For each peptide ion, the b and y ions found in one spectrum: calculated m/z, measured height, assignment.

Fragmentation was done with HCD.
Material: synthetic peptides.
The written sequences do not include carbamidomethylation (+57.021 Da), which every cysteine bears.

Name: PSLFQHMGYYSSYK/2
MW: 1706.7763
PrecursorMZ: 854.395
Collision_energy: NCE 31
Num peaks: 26
147.11 39 y1
185.09 44 b2
298.18 50 b3
310.18 45 y2
397.21 33 y3
445.24 18 b4
484.24 40 y4
531.25 6 b9 2+
568.25 13 y9 2+
573.30 19 b5
647.30 34 y5
656.29 4 b11 2+
705.81 27 y11 2+
710.36 29 b6
762.35 31 y12 2+
805.87 29 y13 2+
810.37 13 y6
841.40 25 b7
867.39 79 y7
898.42 12 b8
998.43 63 y8
1061.49 27 b9
1135.49 100 y9
1224.55 14 b10
1263.55 22 y10
1410.61 21 y11

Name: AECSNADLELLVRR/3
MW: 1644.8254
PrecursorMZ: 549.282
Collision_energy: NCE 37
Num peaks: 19
175.12 41 y1
201.09 25 b2
328.73 17 y5 2+
331.22 3 y2
361.12 4 b3
393.25 7 y6 2+
430.29 3 y3
449.80 90 y7 2+
507.31 19 y8 2+
542.83 29 y9 2+
599.85 40 y10 2+
643.36 93 y11 2+
656.46 10 y5
723.38 100 y12 2+
785.50 5 y6
787.90 5 y13 2+
898.58 5 y7
1013.61 4 y8
1084.65 1 y9

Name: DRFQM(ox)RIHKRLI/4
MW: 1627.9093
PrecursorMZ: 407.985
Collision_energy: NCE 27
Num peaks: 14
265.19 38 y4 2+
272.14 25 b2
333.72 25 y5 2+
367.52 25 b8 3+
401.29 62 y3
410.22 25 b9 3+
419.20 25 b3
425.70 38 b6 2+
453.27 12 y10 3+
462.25 12 b10 3+
482.25 12 b7 2+
529.38 100 y4
541.83 25 y8 2+
550.77 25 b8 2+

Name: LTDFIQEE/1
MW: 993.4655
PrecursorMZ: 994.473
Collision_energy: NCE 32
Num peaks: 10
148.06 27 y1
215.14 22 b2
277.10 5 y2
330.17 100 b3
405.16 14 y3
477.23 72 b4
518.25 6 y4
590.32 13 b5
718.38 4 b6
847.42 2 b7